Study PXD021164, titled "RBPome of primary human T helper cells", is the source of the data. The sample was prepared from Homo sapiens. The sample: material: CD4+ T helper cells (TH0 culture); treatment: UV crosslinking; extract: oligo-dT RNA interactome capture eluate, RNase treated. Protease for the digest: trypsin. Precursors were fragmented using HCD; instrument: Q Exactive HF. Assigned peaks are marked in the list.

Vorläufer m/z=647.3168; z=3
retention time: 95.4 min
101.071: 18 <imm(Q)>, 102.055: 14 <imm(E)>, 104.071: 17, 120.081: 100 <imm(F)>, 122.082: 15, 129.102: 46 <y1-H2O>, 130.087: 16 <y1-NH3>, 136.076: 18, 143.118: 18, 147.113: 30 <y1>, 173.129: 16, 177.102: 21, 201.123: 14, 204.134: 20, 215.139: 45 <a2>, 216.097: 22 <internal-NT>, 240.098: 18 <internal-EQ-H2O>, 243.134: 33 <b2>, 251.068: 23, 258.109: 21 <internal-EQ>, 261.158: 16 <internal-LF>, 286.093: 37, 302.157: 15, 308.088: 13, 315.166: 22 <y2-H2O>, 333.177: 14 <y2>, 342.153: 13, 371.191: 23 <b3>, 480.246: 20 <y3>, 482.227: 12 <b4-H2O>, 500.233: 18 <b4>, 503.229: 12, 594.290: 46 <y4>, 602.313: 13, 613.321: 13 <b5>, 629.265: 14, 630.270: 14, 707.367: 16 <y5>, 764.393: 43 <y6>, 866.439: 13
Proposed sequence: LEQELFSGGNTGINFE[Carbamidomethyl]K
Reliability: moderate
Also possible: none